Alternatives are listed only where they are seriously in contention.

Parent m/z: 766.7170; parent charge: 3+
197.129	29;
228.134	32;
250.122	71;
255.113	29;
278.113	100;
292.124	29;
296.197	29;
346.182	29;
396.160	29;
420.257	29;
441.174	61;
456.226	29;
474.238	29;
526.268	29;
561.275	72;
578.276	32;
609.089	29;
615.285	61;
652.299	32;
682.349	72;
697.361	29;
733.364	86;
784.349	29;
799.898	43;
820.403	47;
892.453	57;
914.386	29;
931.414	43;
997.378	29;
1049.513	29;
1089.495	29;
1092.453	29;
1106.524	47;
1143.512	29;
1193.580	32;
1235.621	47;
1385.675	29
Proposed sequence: NYYQLPVVQSGTQSTASQGNR - high
Theoretical neutral mass: 2297.1036 Da
Mass error: +11.1 ppm
Intensity explained: 58%
Cleavages seen: 9 of 20
Species: Escherichia coli
Order taken from the database: N1-Y2, Q4-S10, T12-Q13, T15-A16, G19-R21
Identified fragments: 197.13 int PV, 228.13 int VQ, 250.12 a2, 278.11 b2, 296.20 int PVV, 346.18 y3, 441.17 b3, 474.24 y4, 561.28 y5, 615.29 y6-NH3, 652.30 y13-H2O++, 733.36 y7, 799.90 y16-H2O++, 820.40 y8, 931.41 y9-NH3, 1049.51 y10, 1089.50 y11-NH3, 1106.52 y11

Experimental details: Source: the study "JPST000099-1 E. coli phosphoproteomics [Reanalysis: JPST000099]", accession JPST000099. The biological source of the sample is Escherichia coli. Sample conditions: extract: phosphopeptide enrichment. The sample was digested using trypsin. The mass spectrometer used for acquisition was TripleTOF 5600.